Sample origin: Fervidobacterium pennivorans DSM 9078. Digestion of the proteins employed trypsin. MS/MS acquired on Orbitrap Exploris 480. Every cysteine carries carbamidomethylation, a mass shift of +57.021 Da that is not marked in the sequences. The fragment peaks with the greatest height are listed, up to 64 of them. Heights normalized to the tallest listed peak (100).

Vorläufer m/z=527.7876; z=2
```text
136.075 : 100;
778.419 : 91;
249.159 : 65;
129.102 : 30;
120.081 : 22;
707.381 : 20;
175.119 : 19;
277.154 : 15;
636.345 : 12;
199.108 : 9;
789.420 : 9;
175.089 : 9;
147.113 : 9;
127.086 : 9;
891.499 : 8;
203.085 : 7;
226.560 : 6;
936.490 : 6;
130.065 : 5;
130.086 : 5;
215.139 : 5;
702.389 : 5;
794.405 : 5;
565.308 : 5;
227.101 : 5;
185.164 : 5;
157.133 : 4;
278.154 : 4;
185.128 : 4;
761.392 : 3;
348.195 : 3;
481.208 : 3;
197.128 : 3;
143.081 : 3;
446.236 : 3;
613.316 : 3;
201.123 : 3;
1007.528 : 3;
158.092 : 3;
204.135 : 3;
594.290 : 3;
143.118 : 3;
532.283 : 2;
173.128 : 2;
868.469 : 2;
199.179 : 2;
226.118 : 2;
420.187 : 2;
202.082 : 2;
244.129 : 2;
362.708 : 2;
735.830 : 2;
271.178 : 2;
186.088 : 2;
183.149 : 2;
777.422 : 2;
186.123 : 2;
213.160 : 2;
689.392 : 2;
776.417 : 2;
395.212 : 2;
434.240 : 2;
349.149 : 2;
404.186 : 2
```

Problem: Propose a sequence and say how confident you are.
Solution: YIAAANYLR
Estimated confidence: high, 99%
Also possible: -

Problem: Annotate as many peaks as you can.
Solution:
136.075 → imm Y
143.081 → int(AA)
157.133 → int(IA-CO)
158.092 → y1-NH3
175.119 → y1
185.128 → int(IA)
186.088 → int(AN)
249.159 → a2
271.178 → y2-NH3
277.154 → b2
348.195 → b3
349.149 → int(ANY)
420.187 → int(AANY)
434.240 → y3-NH3
565.308 → y4
636.345 → y5
707.381 → y6
761.392 → y7-NH3
778.419 → y7
891.499 → y8
Looks chimeric with: PEFSNAFSGLKNDR/3 at m/z 527.93, with b2 227.101, y3 404.186, y4 532.283, y6 702.389, y7 789.420, y8 936.490, y9 1007.528